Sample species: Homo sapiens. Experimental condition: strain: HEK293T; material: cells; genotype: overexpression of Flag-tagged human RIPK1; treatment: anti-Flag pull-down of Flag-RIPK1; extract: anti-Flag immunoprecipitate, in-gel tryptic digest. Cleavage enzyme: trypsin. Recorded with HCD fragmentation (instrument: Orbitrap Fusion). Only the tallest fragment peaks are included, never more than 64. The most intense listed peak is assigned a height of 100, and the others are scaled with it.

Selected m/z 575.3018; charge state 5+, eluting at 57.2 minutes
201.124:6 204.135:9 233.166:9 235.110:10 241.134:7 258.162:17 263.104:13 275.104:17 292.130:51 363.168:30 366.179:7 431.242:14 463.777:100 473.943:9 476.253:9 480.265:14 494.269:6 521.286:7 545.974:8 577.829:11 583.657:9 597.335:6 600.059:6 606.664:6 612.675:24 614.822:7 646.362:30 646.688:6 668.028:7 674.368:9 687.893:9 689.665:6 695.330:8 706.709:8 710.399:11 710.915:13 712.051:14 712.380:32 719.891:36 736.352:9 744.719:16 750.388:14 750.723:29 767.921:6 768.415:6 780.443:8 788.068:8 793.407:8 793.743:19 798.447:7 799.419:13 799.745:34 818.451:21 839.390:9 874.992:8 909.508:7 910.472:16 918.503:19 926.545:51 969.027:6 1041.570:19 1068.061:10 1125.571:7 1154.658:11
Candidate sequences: {"YQAIFDN[Ammonia-loss]TTSLTDKHLDPIRENLGK": "70%"}
Ion assignments:
204.135  y2 +GK
926.545  y8
463.777  y8^2
1041.570  y9 +D
521.286  y9^2
1154.658  y10 +L
577.829  y10^2
646.362  y11^2 +H
431.242  y11^3
710.399  y12^2 +K
473.943  y12^3
767.921  y13^2 +D
818.451  y14^2 +T
545.974  y14^3
874.992  y15^2 +L
583.657  y15^3
918.503  y16^2 +S
612.675  y16^3
969.027  y17^2 +T
1068.061  y19^2 +N[Ammonia-loss]T
712.380  y19^3
1125.571  y20^2 +D
750.723  y20^3
799.745  y21^3 +F
292.130  b2 +YQ
363.168  b3 +A
476.253  b4 +I
909.508  y8-NH3
275.104  b2-NH3
201.124  internal-SL
235.110  internal-FD-CO
263.104  internal-FD
366.179  internal-HLD